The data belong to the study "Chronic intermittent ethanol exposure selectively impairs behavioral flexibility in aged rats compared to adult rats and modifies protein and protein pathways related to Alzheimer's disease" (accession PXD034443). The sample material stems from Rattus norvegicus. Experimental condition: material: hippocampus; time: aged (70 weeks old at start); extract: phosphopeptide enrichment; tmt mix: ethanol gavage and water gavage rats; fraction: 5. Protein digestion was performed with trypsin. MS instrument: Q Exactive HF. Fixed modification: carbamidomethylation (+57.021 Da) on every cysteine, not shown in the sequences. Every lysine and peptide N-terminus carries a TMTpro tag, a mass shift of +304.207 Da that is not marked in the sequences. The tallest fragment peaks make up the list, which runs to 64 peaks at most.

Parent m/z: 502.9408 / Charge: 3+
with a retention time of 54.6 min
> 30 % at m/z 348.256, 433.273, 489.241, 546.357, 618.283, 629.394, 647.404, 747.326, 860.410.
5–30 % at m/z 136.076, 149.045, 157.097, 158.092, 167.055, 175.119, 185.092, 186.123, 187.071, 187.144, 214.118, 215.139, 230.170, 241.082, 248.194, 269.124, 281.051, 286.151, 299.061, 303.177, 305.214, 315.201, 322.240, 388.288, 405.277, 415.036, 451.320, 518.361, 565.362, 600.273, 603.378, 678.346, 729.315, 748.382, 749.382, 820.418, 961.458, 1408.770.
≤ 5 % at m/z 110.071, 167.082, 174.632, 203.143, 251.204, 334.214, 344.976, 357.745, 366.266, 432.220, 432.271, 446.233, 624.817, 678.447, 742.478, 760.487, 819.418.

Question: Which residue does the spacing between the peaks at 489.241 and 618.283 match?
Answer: It works out to 129.042, which fits glutamate (E) (residue mass 129.043).

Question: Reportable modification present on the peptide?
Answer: No, none to report.

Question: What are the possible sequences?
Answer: QITIEEGEQR
Match confidence: 0.99

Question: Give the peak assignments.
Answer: 175.12 is y1; 303.18 is y2; 432.22 is y3; 489.24 is y4; 618.28 is y5; 747.33 is y6; 860.41 is y7; 961.46 is y8; 433.27 is b1; 546.36 is b2; 647.40 is b3; 760.49 is b4; 158.09 is y1-17; 286.15 is y2-17; 600.27 is y5-18; 729.32 is y6-18; 629.39 is b3-18; 742.48 is b4-18; 405.28 is a1; 518.36 is a2; 187.07 is internal-EG; 187.14 is internal-IT-28; 215.14 is internal-IT; 305.21 is intact tag

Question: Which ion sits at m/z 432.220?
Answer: m/z 432.220 is labelled y3, which refers to the last 3 residues (EQR), charge 1+.

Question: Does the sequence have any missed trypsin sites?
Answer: No site was missed.

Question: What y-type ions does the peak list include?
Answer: y1, y2, y3, y4, y5, y6, y7 and y8.

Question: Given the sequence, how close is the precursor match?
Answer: The calculated m/z is 502.9410, so the error is -0.3 ppm.